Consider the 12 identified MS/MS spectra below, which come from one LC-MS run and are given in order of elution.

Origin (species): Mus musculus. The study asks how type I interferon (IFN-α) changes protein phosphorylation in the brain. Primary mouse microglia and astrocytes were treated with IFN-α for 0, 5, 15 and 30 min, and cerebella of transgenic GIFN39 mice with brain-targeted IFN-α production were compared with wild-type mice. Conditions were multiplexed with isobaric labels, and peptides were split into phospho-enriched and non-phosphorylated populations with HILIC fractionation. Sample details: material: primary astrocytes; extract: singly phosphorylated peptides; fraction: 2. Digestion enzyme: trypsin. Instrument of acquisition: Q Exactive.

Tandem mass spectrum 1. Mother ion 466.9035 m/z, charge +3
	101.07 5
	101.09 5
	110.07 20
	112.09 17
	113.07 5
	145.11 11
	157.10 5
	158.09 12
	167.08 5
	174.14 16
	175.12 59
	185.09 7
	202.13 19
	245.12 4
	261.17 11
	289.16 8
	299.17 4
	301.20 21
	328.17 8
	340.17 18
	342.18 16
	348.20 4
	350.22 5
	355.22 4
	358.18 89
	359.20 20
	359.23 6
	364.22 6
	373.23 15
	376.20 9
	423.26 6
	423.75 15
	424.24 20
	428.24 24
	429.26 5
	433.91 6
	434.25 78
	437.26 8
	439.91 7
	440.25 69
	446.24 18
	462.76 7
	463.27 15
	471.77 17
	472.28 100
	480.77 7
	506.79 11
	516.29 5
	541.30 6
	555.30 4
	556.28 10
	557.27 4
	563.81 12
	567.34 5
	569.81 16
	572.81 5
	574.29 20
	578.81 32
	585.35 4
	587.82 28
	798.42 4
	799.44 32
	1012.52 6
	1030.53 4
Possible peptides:
1) (+144.10)-GSS(+79.97)PK(+144.10)QSPSR 0.99
Chemical formula: C49[13C]6H96N17[15N]2O21P
Bond coverage: 8 of 9
Matched peaks:
Imm-Q	101.07
Imm-R-NH3	112.09
whole tag	145.11
int. SP-CO	157.10
y1-NH3	158.09
int. SP-H2O	167.08
a1	174.14
y1	175.12
int. SP	185.09
b1	202.13
y2-NH3	245.12
a2	261.17
b2	289.16
y3-NH3	342.18
b3-H3PO4	358.18
y3	359.20
b5-H3PO4²⁺	364.22
y6²⁺	423.75
parent-H3PO4³⁺	434.25
y4	446.24
y7-H2O²⁺	463.27
b7-H3PO4²⁺	471.77
y7²⁺	472.28
y8-H3PO4²⁺	506.79
y5-H2O	556.28
y5-NH3	557.27
b9-H3PO4²⁺	563.81
y5	574.29
int. PK(+144.10)QS	585.35

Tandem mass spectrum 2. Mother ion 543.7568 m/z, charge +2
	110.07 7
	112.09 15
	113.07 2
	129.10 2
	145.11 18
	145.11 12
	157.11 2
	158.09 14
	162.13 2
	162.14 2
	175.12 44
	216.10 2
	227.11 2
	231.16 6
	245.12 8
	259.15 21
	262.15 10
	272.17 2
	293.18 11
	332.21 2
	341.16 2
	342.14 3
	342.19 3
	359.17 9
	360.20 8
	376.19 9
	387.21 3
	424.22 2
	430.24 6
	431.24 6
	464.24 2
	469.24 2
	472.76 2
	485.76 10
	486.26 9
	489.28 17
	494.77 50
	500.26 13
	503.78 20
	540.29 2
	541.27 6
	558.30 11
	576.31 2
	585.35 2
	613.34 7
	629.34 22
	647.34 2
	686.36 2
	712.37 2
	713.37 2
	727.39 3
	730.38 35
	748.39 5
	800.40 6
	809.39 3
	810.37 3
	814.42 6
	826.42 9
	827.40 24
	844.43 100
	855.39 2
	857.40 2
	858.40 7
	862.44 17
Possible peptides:
1) (+144.10)-NTAS(+79.97)LNSR 0.99
Chemical formula: C37[13C]3H72N14[15N]O18P
Bond coverage: 7 of 7
Matched peaks:
Imm-R-NH3	112.09
whole tag	145.11
y1-H2O	157.11
y1-NH3	158.09
y1	175.12
a1	231.16
y2-NH3	245.12
b1	259.15
y2	262.15
a2	332.21
b2-H2O	342.19
y3-NH3	359.17
b2	360.20
y3	376.19
b3	431.24
y4	489.28
parent-H3PO4²⁺	494.77
b4-H3PO4	500.26
y5-H3PO4	558.30
b5-H3PO4	613.34
y6-H3PO4	629.34
b6-H3PO4	727.39
y7-H3PO4	730.38
b7-H3PO4	814.42

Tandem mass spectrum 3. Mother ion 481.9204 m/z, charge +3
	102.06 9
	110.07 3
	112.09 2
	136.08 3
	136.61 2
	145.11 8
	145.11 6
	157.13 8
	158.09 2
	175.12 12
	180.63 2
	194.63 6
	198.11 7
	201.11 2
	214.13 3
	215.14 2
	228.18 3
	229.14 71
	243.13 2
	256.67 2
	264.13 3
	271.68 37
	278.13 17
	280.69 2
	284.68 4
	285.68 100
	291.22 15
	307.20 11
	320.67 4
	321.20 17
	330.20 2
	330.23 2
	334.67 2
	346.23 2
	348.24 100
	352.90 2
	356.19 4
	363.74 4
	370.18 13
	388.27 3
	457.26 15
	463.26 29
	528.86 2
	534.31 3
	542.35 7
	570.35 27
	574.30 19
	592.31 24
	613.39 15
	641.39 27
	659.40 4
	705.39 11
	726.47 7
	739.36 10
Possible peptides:
1) (+144.10)-RSS(+79.97)LAIEDGK(+144.10) 0.90
2) (+144.10)-RS(+79.97)SLAIEDGK(+144.10) 0.05
These differ only in where the modification sits.
Chemical formula: C52[13C]6H103N16[15N]2O22P
Bond coverage: 8 of 9
Matched peaks (first sequence):
Imm-E	102.06
Imm-R-NH3	112.09
whole tag	145.11
b2²⁺	194.63
int. IE-CO	215.14
b3-H3PO4²⁺	229.14
int. IE	243.13
b3²⁺	278.13
b4-H3PO4²⁺	285.68
y1	291.22
b5-H3PO4²⁺	321.20
y2-H2O	330.23
b4²⁺	334.67
y2	348.24
b5²⁺	370.18
b3-H3PO4	457.26
y3	463.26
b4-H3PO4	570.35
y4-H2O	574.30
y4	592.31
b5-H3PO4	641.39
y5	705.39
b5	739.36

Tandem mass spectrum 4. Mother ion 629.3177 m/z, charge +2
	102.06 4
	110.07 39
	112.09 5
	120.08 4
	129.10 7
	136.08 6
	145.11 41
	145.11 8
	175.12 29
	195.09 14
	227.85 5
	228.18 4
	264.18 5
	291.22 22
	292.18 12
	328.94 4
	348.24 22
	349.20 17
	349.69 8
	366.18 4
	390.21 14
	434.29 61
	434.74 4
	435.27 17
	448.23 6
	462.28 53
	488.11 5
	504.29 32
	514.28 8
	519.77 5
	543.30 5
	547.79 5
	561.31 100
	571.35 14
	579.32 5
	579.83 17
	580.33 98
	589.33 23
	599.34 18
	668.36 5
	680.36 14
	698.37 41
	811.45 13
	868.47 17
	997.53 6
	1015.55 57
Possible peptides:
1) (+144.10)-FGLHGS(+79.97)SGK(+144.10) 0.98
Chemical formula: C47[13C]6H85N14[15N]2O17P
Bond coverage: 7 of 8
Matched peaks:
Imm-H	110.07
Imm-F	120.08
whole tag	145.11
int. HG	195.09
a1	264.18
y1	291.22
b1	292.18
y2	348.24
b2	349.20
y6-H3PO4²⁺	349.69
a3	434.29
y8-H3PO4²⁺	434.74
y3	435.27
b3	462.28
y4-H3PO4	504.29
y5-H3PO4	561.31
a4	571.35
parent-H3PO4²⁺	580.33
b4	599.34
y6-H3PO4	698.37
y7-H3PO4	811.45
y8-H3PO4	868.47

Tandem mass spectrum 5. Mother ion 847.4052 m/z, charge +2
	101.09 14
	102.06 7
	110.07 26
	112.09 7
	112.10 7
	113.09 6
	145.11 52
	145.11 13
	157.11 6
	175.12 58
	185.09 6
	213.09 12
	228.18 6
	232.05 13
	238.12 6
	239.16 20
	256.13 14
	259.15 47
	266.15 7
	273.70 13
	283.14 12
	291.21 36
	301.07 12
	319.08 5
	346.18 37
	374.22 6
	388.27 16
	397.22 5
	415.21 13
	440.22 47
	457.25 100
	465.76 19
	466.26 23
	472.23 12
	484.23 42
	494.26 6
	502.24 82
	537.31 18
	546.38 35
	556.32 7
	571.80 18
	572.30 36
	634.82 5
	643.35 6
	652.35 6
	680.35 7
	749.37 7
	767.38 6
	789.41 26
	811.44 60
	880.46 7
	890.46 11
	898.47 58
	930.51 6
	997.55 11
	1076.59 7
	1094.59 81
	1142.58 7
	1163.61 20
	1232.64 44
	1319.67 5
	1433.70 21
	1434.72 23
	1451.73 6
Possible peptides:
1) (+144.10)-NSSS(+79.97)PVSPASVPGQR 0.90
2) (+144.10)-NSS(+79.97)SPVSPASVPGQR 0.10
These differ only in where the modification sits.
Chemical formula: C64[13C]3H113N21[15N]O27P
Bond coverage: 10 of 14
Matched peaks (first sequence):
Imm-R-NH3	112.09
whole tag	145.11
y1-H2O	157.11
y1	175.12
int. SP	185.09
int. SPA-H2O	238.12
int. SPA	256.13
b1	259.15
int. PGQ	283.14
b2	346.18
y8-H2O²⁺	397.22
b3-H2O	415.21
y4-NH3	440.22
y4	457.25
b4-H3PO4	502.24
y5	556.32
y6	643.35
y8	811.44
y9-H2O	880.46
y9	898.47
y10	997.55
y11-H2O	1076.59
y11	1094.59
y12-H3PO4	1163.61

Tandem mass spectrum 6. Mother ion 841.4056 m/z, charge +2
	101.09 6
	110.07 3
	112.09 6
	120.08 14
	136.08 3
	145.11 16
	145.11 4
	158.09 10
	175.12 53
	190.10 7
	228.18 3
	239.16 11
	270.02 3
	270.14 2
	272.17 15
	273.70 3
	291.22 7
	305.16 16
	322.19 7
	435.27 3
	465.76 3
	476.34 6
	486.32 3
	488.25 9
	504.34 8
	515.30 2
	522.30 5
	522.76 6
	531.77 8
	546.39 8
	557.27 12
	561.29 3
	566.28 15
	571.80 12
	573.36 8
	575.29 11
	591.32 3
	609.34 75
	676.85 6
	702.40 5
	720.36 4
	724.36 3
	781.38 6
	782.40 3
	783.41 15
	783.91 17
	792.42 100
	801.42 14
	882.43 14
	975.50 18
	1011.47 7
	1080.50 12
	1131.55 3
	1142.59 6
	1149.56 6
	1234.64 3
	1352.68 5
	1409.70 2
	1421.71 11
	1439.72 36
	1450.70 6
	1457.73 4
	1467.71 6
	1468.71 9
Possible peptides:
1) (+144.10)-SK(+144.10)S(+79.97)ETGDSSIFR 0.99
Chemical formula: C62[13C]6H113N18[15N]2O27P
Bond coverage: 10 of 11
Matched peaks:
Imm-R-NH3	112.09
Imm-F	120.08
whole tag	145.11
y1-NH3	158.09
y1	175.12
y2-NH3	305.16
y2	322.19
y3	435.27
a2	476.34
b2-H2O	486.32
b7-H3PO4²⁺	488.25
b2	504.34
y4	522.30
b8-H3PO4²⁺	531.77
b3-H3PO4	573.36
b9-H3PO4²⁺	575.29
y5-H2O	591.32
y5	609.34
y11-H3PO4²⁺	676.85
b4-H3PO4	702.40
y6	724.36
y7	781.38
parent-H3PO4²⁺	792.42
y8	882.43
b7-H3PO4	975.50
y9	1011.47
y10-H3PO4	1080.50
b9-H3PO4	1149.56

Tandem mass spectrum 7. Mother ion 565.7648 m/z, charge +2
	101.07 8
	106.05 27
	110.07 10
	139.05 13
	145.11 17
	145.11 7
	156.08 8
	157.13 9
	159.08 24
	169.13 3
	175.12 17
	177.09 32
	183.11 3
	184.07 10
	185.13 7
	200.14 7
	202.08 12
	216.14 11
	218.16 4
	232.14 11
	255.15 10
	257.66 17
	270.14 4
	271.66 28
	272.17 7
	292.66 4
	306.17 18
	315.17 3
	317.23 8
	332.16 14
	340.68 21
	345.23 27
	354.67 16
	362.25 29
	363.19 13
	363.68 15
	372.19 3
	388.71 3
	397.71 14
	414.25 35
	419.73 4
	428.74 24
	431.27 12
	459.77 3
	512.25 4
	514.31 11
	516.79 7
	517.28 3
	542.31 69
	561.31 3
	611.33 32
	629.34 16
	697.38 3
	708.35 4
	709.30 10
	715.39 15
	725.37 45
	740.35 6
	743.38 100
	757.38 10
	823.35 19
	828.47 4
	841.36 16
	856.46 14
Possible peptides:
1) (+144.10)-SLS(+79.97)QSNLAS 0.99
Chemical formula: C40[13C]3H76N12[15N]O20P
Bond coverage: 5 of 8
Matched peaks:
Imm-Q	101.07
y1	106.05
whole tag	145.11
int. LA-CO	157.13
y2-H2O	159.08
y2	177.09
int. SN-H2O	184.07
int. LA	185.13
int. SN	202.08
b1	232.14
a2	317.23
b2	345.23
b3-H3PO4	414.25
b4-H3PO4	542.31
b5-H3PO4	629.34
b5-H2O	709.30
b6-H3PO4	743.38
b6-H2O	823.35
b6	841.36
b7-H3PO4	856.46

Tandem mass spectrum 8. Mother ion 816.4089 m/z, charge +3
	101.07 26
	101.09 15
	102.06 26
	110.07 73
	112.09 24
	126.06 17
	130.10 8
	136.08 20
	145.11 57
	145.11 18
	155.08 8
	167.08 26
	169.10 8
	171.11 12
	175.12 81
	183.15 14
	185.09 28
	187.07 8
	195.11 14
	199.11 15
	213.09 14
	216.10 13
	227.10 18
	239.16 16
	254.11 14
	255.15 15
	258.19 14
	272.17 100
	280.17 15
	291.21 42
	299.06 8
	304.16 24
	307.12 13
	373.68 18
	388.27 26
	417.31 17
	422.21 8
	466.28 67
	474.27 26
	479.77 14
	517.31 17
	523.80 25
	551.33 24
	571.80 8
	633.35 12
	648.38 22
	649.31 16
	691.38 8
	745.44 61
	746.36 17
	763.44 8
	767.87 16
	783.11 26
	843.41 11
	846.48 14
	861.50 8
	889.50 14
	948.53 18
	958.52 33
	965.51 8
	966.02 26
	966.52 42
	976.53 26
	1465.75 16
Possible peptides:
1) (+144.10)-RFSVSPASPSSQQTPPPVT(+79.97)PR 0.90
Chemical formula: C101[13C]3H168N30[15N]O35P
Bond coverage: 7 of 20
Matched peaks:
Imm-Q	101.07
Imm-R-NH3	112.09
whole tag	145.11
y1	175.12
y2-NH3	255.15
y2	272.17
y6²⁺	373.68
y7²⁺	422.21
b8-H2O²⁺	479.77
y5-H3PO4	551.33
b10-H2O²⁺	571.80
y6-H3PO4	648.38
y5	649.31
y7-H3PO4	745.44
y6	746.36
y7	843.41
y8-H3PO4	846.48
a7	861.50
b7	889.50
a8	948.53
b8-H2O	958.52
b8	976.53

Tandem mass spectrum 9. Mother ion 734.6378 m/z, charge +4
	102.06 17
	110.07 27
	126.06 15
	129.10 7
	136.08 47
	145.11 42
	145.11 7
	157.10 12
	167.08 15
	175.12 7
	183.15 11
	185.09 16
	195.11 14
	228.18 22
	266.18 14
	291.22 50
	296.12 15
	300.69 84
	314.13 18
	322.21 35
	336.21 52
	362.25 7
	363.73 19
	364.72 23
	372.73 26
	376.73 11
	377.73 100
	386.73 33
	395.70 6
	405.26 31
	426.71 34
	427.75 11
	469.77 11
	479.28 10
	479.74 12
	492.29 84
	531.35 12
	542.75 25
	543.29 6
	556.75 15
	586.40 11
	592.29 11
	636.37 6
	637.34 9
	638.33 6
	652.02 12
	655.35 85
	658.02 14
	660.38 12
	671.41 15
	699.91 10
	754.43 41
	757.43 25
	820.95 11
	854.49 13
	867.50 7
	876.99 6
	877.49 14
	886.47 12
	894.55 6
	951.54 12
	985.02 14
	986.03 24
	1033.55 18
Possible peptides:
1) (+144.10)-K(+144.10)NS(+79.97)ATPSELNEK(+144.10)QELVYSNK(+144.10) 0.95
Chemical formula: C113[13C]12H208N31[15N]4O43P
Bond coverage: 10 of 19
Matched peaks:
Imm-E	102.06
Imm-Y	136.08
whole tag	145.11
int. PS-CO	157.10
int. PS-H2O	167.08
int. PS	185.09
b2²⁺	266.18
y1	291.22
int. PSE-H2O	296.12
b3-H3PO4²⁺	300.69
int. PSE	314.13
b4-H3PO4²⁺	336.21
b5-H3PO4²⁺	386.73
y2	405.26
b5-H2O²⁺	426.71
y3	492.29
b2	531.35
b8-H3PO4²⁺	543.29
b8²⁺	592.29
y4-H2O	637.34
y4-NH3	638.33
y4	655.35
b4-H3PO4	671.41
y5	754.43
y6	867.50
y12²⁺	876.99
y14²⁺	985.02
b14-H3PO4²⁺	986.03
y15²⁺	1033.55

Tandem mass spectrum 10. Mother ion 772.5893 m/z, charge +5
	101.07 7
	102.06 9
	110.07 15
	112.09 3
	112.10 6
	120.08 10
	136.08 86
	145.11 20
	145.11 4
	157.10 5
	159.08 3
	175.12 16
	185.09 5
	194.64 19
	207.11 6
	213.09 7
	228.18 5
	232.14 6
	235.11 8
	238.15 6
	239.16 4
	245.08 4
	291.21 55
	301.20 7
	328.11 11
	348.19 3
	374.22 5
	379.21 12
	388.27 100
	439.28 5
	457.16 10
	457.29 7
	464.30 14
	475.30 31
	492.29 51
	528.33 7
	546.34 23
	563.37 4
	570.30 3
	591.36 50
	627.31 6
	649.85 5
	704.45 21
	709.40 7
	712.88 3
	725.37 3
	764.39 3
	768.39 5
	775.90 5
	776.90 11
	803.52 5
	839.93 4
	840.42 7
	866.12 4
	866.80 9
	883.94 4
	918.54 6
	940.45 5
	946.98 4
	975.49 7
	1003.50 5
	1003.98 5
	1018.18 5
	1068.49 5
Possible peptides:
1) (+144.10)-SFLVIVDGS(+79.97)PK(+144.10)NDEGHK(+144.10)TEQPDDEYASPK(+144.10) 0.85
2) (+144.10)-SFLVIVDGSPK(+144.10)NDEGHK(+144.10)T(+79.97)EQPDDEYASPK(+144.10) 0.05
These differ only in where the modification sits.
Chemical formula: C155[13C]12H261N40[15N]4O58P
Bond coverage: 13 of 28
Matched peaks (first sequence):
Imm-Q	101.07
Imm-E	102.06
Imm-H	110.07
Imm-F	120.08
Imm-Y	136.08
whole tag	145.11
int. SP-CO	157.10
int. AS	159.08
int. SP	185.09
y2²⁺	194.64
int. YA-CO	207.11
int. PD	213.09
b1	232.14
int. YA	235.11
y3²⁺	238.15
int. DE	245.08
y1	291.21
int. PDD	328.11
b2	379.21
y2	388.27
int. PDDE	457.16
y3-H2O	457.29
a3	464.30
y3	475.30
b3	492.29
y4-H2O	528.33
y4	546.34
a4	563.37
b4	591.36
b5	704.45
y5	709.40
b6	803.52
b7	918.54
y8	1068.49

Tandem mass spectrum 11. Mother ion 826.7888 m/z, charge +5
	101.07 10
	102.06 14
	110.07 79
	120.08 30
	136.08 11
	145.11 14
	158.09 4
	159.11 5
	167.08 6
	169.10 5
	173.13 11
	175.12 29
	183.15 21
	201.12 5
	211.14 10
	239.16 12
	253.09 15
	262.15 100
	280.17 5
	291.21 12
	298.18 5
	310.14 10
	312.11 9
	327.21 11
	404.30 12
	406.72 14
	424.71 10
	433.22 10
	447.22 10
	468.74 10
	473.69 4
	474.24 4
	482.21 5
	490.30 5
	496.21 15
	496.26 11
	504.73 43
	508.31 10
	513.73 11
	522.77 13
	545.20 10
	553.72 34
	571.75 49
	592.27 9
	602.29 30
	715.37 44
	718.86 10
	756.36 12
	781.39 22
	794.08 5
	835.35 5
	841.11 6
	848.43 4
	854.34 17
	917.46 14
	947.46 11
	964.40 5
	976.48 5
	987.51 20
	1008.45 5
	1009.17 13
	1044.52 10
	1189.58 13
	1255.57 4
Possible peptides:
1) (+144.10)-S(+79.97)LEGENHDPLSSVVK(+144.10)EEQM(+15.99)AESK(+144.10)LENESQDSR 0.90
Chemical formula: C158[13C]9H274N46[15N]3O68PS
Bond coverage: 10 of 31
Matched peaks:
Imm-Q	101.07
Imm-E	102.06
Imm-H	110.07
whole tag	145.11
y1-NH3	158.09
int. LS-CO	173.13
y1	175.12
int. PL-CO	183.15
int. LS	201.12
int. PL	211.14
int. HD	253.09
y2	262.15
int. PLS-H2O	280.17
int. PLS	298.18
b1	312.11
b2-H3PO4	327.21
b7-H3PO4²⁺	447.22
y8-H2O²⁺	473.69
b8-H3PO4²⁺	504.73
b8-NH3²⁺	545.20
b8²⁺	553.72
y5	592.27
y11²⁺	718.86
b6-H3PO4	756.36
y7	835.35
b6	854.34
y8	964.40
y23³⁺	976.48
b8-H3PO4	1008.45

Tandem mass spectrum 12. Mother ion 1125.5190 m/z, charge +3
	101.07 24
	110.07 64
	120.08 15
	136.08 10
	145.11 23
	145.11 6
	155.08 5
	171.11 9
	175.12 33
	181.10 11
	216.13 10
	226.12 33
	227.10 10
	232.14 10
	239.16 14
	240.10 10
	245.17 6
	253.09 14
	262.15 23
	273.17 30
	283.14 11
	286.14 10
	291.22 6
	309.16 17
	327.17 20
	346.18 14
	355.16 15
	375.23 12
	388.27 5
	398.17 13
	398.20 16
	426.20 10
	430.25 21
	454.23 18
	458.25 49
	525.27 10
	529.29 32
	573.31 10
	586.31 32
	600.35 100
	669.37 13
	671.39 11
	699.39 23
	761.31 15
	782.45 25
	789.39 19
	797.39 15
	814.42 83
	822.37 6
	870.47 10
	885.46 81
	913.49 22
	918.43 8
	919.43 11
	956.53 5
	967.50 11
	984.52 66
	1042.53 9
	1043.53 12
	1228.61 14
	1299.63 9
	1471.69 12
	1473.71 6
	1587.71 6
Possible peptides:
1) (+144.10)-QGQAGLDAVPTQAATHDNEWEMLS(+79.97)PQLSR 0.90
Chemical formula: C137[13C]3H221N41[15N]O51PS
Bond coverage: 12 of 28
Matched peaks:
Imm-Q	101.07
Imm-H	110.07
whole tag	145.11
int. GL	171.11
y1	175.12
int. PQ	226.12
a1	245.17
int. HD	253.09
y2	262.15
b1	273.17
int. GLD	286.14
int. PTQ-H2O	309.16
int. PTQ	327.17
y3	375.23
int. PTQA	398.20
a3	430.25
b3	458.25
b4	529.29
b5	586.31
y5	600.35
y6-H3PO4	669.37
a6	671.39
b6	699.39
y7-H3PO4	782.45
b7-NH3	797.39
b7	814.42
b8	885.46
y8-H3PO4	913.49
a9	956.53
b9-NH3	967.50
b9	984.52
y9-H3PO4	1042.53
y10-H3PO4	1228.61
y12-H3PO4	1471.69